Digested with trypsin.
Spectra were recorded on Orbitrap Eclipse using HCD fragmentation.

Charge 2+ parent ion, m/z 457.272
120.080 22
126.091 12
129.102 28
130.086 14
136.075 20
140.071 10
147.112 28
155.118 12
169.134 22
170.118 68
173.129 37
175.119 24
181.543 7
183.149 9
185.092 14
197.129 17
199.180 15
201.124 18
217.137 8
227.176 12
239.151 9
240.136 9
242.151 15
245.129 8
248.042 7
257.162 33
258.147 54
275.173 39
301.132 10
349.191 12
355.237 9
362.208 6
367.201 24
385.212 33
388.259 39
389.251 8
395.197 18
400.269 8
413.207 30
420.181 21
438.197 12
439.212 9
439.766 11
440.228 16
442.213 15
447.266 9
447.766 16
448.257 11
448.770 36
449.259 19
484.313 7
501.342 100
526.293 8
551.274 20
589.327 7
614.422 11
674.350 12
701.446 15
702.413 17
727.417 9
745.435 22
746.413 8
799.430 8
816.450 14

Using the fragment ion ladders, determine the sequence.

The precursor ion at m/z 457.272 carries charge 2+, so its neutral mass is 912.529 Da.

y ladder from the C-terminus, baseline water + proton = 19.018:
y1 147.112: +128.094 = K
y2 275.173: +128.061 = Q
y3 388.259: +113.086 = L/I
y4 501.342: +113.083 = L/I
y5 614.422: +113.080 = L/I
y6 701.446: +87.024 = S
MH+ - last y ion: 212.09 = a mass that would fit D + P

b ladder (N-terminus first), start = proton (1.007):
b ion 413.207: +412.200 = an unread stretch
b ion 526.293: +113.086 = L/I
How far from the last b ion to MH+ minus water? 369.23 = an unread stretch

These steps get as far as (212.09 Da)SLLLQK, leaving the gaps open. Leu and Ile weigh the same, so both are written L.

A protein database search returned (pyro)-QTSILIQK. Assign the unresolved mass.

(pyro)-QT weighs 212.080, for the gap of 212.09.
Total: 912.528 Da calculated, 912.529 Da from the precursor.

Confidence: confident, 99%
Ion assignments: y1-18 129.102; y1-17 130.086; y1 147.112; a2 185.092; y2-18 257.162; y2-17 258.147; y2 275.173; internal LIQ 355.237; a4 385.212; y3 388.259; b4-18 395.197; b4 413.207; p-18^2 448.257; p-17^2 448.770; y4-17 484.313; y4 501.342; b5 526.293; y5 614.422; y6 701.446